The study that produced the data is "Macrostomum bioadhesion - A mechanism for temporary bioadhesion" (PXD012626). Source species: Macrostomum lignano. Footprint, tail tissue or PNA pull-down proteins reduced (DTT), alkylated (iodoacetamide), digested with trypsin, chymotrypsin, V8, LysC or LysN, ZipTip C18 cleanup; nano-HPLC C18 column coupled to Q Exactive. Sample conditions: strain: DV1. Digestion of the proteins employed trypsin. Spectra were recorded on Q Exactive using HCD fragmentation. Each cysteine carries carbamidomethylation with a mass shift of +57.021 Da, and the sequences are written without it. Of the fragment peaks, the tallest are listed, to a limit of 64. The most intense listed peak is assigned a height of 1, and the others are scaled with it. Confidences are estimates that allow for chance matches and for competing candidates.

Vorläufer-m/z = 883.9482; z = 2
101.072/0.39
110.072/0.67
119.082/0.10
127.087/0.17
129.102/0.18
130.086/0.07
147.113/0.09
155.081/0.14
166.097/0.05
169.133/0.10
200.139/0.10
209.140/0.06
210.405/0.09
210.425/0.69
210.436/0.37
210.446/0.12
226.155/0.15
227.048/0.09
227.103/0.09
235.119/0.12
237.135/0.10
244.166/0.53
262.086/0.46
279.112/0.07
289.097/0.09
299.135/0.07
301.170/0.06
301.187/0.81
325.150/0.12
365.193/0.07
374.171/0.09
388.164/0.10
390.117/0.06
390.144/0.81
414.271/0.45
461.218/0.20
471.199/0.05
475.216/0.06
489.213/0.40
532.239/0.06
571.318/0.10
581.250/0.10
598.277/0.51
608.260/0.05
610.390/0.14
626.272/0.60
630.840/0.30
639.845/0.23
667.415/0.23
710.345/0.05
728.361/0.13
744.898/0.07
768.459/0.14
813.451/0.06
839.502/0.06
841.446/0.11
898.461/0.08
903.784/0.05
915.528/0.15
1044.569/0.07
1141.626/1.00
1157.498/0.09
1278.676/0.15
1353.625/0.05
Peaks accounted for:
m/z 101.072: Imm-Q
m/z 110.072: Imm-H
m/z 127.087: int(GP-CO)
m/z 129.102: y1-H2O
m/z 130.086: y1-NH3
m/z 147.113: y1
m/z 155.081: int(GP)
m/z 209.140: int(VH-CO)
m/z 226.155: y2-H2O
m/z 227.103: int(PE)
m/z 235.119: int(HP)
m/z 237.135: int(VH)
m/z 244.166: y2
m/z 262.086: b2
m/z 289.097: int(CQ)
m/z 301.187: y3
m/z 365.193: int(QVH)
m/z 374.171: int(PEF)
m/z 388.164: int(CQV)
m/z 390.144: b3
m/z 414.271: y4
m/z 461.218: a4
m/z 471.199: b4-H2O
m/z 475.216: int(PEFT)
m/z 489.213: b4
m/z 532.239: int(PEFTG)
m/z 571.318: y11²⁺
m/z 598.277: a5
m/z 608.260: b5-H2O
m/z 610.390: y6
m/z 626.272: b5
m/z 630.840: y12-H2O²⁺
m/z 639.845: y12²⁺
m/z 667.415: y7
m/z 744.898: y14-NH3²⁺
m/z 768.459: y8
m/z 915.528: y9
m/z 1044.569: y10
m/z 1141.626: y11
m/z 1157.498: b10
m/z 1278.676: y12
m/z 1353.625: b12
Possible sequences:
1. TCQVHPEFTGPVLGPK (99%)
Theoretical neutral mass: 1765.8821 Da
Matched intensity: 79%
Backbone bonds with an ion: 13 of 15
Observed mass: 1765.882 Da
Order not shown by the fragments: T1-C2, P11-V12